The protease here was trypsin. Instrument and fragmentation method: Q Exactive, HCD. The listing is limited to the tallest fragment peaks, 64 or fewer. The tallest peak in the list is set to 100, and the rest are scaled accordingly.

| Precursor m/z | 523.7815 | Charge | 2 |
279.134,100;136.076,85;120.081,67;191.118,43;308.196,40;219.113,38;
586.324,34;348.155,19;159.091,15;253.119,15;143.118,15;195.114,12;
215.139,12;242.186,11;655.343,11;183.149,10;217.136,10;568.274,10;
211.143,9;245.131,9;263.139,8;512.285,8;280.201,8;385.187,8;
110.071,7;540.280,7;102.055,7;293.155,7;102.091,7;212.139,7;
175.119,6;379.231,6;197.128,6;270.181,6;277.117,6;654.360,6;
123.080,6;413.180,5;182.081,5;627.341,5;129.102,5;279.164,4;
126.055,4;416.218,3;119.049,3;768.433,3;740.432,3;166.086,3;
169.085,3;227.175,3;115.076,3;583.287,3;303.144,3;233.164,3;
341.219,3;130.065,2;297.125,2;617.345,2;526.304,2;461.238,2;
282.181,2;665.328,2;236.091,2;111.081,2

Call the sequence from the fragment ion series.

Precursor: m/z 523.7815; charge: 2+; neutral mass: 1045.548 Da.

y series (read from the C-terminus; start 19.018, water plus a proton):
y1 182.081: +163.063 = Y
y2 279.134: +97.053 = P
y? 586.324: +307.190 = unidentified residues
Last y -> MH+ (whole peptide): 460.23 = unidentified residues

Here is the b series, read from the N-terminus and starting from a proton (1.007):
b2 219.113: +218.106 = a gap consistent with A + F
b3 348.155: +129.042 = E
b4 461.238: +113.083 = L/I
b6 655.343: +194.105 = possibly P + P
b7 768.433: +113.090 = L/I
From the last b ion to the whole peptide (MH+, less water): 260.11 = a gap consistent with L/I + M(+15.99), or P + Y

What the steps support is [218.106 Da]EL[194.105 Da]LPY; they leave the rest open. L is written for L/I.

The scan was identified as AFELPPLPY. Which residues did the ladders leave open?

AF accounts for the 218.106 gap (calc. 218.106).
PP accounts for the 194.105 gap (calc. 194.106).
Whole peptide: calculated 1045.548 Da, measured 1045.548.

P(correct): 0.98
Assigned peaks: 279.134: y2 | 136.076: imm Y | 120.081: imm F | 191.118: a2 | 308.196: int. LPP | 219.113: b2 | 586.324: y5 | 348.155: b3 | 195.114: int. PP | 655.343: b6 | 183.149: int. LP-CO | 211.143: int. LP | 540.280: b5-H2O | 102.055: imm E | 277.117: int. FE | 182.081: y1 | 768.433: b7 | 740.432: a7 | 461.238: b4